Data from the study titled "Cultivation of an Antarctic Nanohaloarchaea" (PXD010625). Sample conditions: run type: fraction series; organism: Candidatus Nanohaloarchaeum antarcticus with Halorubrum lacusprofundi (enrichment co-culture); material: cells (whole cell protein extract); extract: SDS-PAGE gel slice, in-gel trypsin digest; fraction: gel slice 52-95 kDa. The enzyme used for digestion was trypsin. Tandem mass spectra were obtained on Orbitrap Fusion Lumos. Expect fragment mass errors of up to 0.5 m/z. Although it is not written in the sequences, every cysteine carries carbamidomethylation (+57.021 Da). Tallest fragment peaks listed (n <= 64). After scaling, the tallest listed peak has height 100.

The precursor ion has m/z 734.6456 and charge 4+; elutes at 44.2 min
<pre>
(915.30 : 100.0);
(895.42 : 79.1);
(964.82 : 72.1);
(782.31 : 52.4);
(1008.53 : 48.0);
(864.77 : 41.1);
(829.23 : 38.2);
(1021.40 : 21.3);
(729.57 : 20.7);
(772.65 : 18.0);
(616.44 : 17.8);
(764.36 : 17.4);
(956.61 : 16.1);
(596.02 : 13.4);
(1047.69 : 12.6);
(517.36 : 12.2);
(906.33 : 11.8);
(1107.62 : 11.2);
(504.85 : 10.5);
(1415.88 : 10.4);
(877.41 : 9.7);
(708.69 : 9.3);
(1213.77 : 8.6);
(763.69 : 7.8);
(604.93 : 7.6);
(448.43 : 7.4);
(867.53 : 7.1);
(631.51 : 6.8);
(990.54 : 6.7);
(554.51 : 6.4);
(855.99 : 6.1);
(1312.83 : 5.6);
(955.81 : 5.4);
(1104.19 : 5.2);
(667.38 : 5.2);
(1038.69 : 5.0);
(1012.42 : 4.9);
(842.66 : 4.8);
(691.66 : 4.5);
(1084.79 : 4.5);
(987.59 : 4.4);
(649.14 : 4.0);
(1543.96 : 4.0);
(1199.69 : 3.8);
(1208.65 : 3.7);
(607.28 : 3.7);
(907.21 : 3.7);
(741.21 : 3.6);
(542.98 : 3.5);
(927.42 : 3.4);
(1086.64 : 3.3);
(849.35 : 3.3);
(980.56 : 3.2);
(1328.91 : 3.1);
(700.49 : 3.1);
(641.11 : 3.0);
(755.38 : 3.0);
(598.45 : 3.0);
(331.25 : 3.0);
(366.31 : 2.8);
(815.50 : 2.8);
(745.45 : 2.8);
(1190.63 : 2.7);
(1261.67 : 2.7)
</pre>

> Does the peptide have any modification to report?
No, nothing to report.

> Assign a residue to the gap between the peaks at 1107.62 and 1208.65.
gap=101.03; residue=threonine (T); residue mass=101.05

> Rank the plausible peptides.
EHVDDADILVTALQSDEKNLLVSVLAK
Posterior probability: 98%

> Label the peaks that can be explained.
y17++ 915.30, b8+ 895.42, y18++ 964.82, b7+ 782.31, b9+ 1008.53, y16++ 864.77, y15++ 829.23, y19++ 1021.40, y7+ 729.57, y14++ 772.65, y6+ 616.44, b7-H2O+ 764.36, y9+ 956.61, b11-H2O++ 596.02, b19++ 1047.69, y5+ 517.36, y17-H2O++ 906.33, b10+ 1107.62, b9++ 504.85, y13+ 1415.88, b8-H2O+ 877.41, y13++ 708.69, y11+ 1213.77, b8++ 448.43, b20++ 1104.19, b6+ 667.38, y8+ 842.66, y10+ 1084.79, y14+ 1543.96, b11+ 1208.65, y10++ 542.98, y12+ 1328.91, y6-H2O+ 598.45, y3+ 331.25, b3+ 366.31, b11-H2O+ 1190.63, b12-H2O+ 1261.67

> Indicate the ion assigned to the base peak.
Ion: y17++. m/z: 915.30. Corresponds to the last 17 residues (TALQSDEKNLLVSVLAK), charge 2+.